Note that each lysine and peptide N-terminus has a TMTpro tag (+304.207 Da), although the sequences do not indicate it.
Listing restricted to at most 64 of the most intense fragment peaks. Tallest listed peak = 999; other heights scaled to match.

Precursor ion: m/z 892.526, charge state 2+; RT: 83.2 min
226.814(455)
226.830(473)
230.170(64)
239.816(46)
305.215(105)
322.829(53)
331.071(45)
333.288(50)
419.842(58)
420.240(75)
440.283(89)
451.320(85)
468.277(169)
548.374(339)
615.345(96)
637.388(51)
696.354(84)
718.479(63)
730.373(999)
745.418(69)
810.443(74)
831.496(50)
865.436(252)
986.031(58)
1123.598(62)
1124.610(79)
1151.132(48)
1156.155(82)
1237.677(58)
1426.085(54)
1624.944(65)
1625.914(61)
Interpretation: DFELSGIGLPK (prob. 0.99)
Formula: C70[13C]14H136N14[15N]4O23
Cleavages seen: 6 of 10
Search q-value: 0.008
Stretches of unproven order: F2-E3, L4-I7
Assignments: 305.215 intact tag, 420.240 b1, 451.320 y1, 548.374 y2, 696.354 b3, 718.479 y4, 1123.598 b8, 1124.610 b8 M+1

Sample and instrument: Protein digestion was performed with trypsin. Run on Orbitrap Fusion Lumos.